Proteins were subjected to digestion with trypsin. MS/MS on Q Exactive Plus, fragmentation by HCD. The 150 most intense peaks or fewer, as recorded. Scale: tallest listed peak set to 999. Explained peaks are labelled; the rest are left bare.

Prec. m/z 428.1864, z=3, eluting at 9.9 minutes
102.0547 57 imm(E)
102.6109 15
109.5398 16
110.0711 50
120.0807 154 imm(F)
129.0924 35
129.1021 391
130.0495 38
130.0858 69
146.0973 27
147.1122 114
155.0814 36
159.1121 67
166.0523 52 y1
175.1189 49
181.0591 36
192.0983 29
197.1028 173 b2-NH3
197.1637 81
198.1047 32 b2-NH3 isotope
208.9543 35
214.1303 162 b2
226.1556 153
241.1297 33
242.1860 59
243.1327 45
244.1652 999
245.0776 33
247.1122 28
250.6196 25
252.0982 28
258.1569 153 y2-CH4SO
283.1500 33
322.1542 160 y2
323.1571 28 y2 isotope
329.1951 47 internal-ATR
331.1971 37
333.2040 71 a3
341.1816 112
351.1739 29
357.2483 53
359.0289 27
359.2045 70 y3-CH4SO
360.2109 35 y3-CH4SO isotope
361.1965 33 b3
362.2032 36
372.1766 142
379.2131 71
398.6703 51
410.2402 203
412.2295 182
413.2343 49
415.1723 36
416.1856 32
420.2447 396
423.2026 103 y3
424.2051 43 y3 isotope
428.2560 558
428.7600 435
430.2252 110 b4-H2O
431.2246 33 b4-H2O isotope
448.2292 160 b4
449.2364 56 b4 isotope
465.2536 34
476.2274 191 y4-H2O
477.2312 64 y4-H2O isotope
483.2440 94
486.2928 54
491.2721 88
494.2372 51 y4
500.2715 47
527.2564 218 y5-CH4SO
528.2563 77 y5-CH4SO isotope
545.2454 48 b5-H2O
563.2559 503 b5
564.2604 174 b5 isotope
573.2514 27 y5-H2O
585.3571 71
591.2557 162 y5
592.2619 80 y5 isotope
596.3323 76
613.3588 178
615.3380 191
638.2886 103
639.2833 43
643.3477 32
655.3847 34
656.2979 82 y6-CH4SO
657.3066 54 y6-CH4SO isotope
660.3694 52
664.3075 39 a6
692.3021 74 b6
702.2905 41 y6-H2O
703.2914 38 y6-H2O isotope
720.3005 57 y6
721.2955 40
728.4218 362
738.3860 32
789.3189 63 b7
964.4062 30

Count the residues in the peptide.
It has 11 residues.

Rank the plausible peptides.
{"GRFSDED[Dehydrated]ATRM[Oxidation]": "90%"}